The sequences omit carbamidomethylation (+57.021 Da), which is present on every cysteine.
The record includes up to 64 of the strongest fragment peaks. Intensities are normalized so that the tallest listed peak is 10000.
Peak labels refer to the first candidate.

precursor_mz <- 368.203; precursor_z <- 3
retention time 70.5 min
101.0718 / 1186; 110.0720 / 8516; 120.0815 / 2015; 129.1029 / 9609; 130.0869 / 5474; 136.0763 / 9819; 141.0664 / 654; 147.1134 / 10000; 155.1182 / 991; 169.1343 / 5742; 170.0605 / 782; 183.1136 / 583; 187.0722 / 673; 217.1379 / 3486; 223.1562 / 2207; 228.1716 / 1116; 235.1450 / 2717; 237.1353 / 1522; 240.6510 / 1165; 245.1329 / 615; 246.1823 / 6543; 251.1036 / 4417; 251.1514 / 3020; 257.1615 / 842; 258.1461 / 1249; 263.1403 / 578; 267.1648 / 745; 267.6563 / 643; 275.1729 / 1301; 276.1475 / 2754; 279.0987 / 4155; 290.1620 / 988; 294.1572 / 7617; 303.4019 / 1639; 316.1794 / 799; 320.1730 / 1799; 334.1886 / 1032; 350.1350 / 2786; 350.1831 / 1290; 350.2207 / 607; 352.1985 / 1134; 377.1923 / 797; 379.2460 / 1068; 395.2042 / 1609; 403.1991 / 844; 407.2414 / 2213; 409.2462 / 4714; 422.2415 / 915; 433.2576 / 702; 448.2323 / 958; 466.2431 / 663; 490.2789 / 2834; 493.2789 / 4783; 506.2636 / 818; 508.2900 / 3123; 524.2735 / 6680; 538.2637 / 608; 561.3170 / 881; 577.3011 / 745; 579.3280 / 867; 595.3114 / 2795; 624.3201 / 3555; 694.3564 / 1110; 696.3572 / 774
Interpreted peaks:
- imm(H), 110.07
- a2, 129.10
- y1-NH3, 130.09
- imm(Y), 136.08
- y1, 147.11
- AD internal, 187.07
- HI-CO internal, 223.16
- y2-H2O, 228.17
- YV-CO internal, 235.15
- VH internal, 237.14
- y2, 246.18
- DY-CO internal, 251.10
- HI internal, 251.15
- YV internal, 263.14
- b3-H2O, 276.15
- DY internal, 279.10
- b3, 294.16
- HIT-H2O internal, 334.19
- ADY internal, 350.14
- VHI internal, 350.22
- HIT internal, 352.20
- a4, 379.25
- b4, 407.24
- y3, 409.25
- b5-H2O, 490.28
- y4-H2O, 506.26
- b5, 508.29
- y4, 524.27
- b6-H2O, 561.32
- y5-H2O, 577.30
- b6, 579.33
- y5, 595.31
- b7, 694.36
- y6, 696.36
Best match: GVHITADYVK
Certainty: 99%
Close rivals: -
Modifications: none
Formula: C50H79N13O15
Intensity explained: 72%
Backbone bonds with an ion: 7 of 9
From protein: Caseinolytic protease chaperone subunit, isoform C (ClpX, A0A0B4LID7)
Neutral mass: 1101.587 Da
Residues whose order the peaks leave open: G1-H3

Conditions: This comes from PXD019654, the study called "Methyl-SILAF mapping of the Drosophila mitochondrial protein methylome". The material is from Drosophila melanogaster. Protein digestion was performed with trypsin. The method of fragmentation was HCD.